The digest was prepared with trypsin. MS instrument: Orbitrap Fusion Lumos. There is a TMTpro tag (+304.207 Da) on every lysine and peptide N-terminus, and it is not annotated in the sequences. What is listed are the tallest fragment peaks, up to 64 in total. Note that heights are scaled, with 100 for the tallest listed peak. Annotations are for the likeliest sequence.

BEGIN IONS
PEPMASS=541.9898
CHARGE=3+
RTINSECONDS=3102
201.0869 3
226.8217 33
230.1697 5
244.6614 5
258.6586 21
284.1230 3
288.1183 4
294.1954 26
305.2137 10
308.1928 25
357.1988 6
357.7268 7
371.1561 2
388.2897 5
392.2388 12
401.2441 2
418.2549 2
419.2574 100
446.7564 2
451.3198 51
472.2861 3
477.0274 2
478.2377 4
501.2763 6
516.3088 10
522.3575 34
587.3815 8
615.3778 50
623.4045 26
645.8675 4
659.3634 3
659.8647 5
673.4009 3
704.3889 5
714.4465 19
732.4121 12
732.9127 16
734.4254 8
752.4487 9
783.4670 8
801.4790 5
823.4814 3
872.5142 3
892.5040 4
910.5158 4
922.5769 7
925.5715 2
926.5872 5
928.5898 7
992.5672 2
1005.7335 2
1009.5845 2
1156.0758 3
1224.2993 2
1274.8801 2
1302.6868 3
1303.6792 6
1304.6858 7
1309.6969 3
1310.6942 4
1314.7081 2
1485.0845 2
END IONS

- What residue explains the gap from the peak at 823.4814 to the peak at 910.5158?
  For a gap of 87.0344, the match is serine (S), with residue mass 87.0320.

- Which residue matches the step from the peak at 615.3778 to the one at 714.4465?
  Peak-to-peak difference 99.0687; matches valine (V), residue mass 99.0684.

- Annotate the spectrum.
  - 419.2574: b1
- 451.3198: y1
- 615.3778: b3
- 522.3575: y2
- 623.4045: y3
- 714.4465: b4
- 516.3088: b2
- 305.2137: whole tag
- 752.4487: y4
- 783.4670: b5-H2O
- 587.3815: a3
- 801.4790: b5
- 892.5040: y6-H2O
- 910.5158: y6
- 288.1183: internal-SAE
- 201.0869: internal-AE
- 823.4814: y5
- 872.5142: b6
- 992.5672: y7-NH3
- 1009.5845: y7
- 446.7564: y6-H2O++

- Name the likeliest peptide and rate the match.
  NPVVSAETAK - 99%